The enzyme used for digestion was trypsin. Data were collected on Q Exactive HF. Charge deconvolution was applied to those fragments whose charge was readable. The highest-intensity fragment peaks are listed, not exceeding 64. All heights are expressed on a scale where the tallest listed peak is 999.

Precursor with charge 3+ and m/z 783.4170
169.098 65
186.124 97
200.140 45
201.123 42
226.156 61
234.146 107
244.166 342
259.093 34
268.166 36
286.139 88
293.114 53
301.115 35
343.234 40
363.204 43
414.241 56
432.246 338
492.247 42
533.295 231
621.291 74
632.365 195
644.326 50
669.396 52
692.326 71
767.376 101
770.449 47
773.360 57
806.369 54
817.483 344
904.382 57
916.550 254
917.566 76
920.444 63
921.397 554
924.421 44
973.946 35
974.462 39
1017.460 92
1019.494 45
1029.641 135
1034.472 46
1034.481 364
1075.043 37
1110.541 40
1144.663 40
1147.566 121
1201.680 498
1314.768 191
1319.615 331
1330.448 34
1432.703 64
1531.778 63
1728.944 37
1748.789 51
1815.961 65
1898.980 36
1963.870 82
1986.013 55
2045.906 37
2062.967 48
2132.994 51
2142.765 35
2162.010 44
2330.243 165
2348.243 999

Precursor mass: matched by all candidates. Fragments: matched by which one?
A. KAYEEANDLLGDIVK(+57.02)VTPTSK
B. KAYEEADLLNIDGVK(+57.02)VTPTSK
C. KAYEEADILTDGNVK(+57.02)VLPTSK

A fits best.

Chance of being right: 0.90
Interpreted peaks: 234.146 (y2 +SK), 432.246 (y4 +PT), 533.295 (y5 +T), 632.365 (y6 +V), 817.483 (y7 +K(+57.02)), 916.550 (y8 +V), 1029.641 (y9 +I), 1144.663 (y10 +D), 1201.680 (y11 +G), 1314.768 (y12 +L), 200.140 (b2 +KA), 363.204 (b3 +Y), 492.247 (b4 +E), 621.291 (b5 +E), 692.326 (b6 +A), 806.369 (b7 +N), 921.397 (b8 +D), 1034.481 (b9 +L), 1147.566 (b10 +L), 1319.615 (b12 +GD), 1432.703 (b13 +I), 1531.778 (b14 +V), 1815.961 (b16 +K(+57.02)V), 1017.460 (b9-NH3), 1898.980 (b17-H2O), 2348.243 (precursor), 201.123 (int(VT)), 259.093 (int(EE)), 286.139 (int(LGD)), 293.114 (int(YE)), 301.115 (int(AND))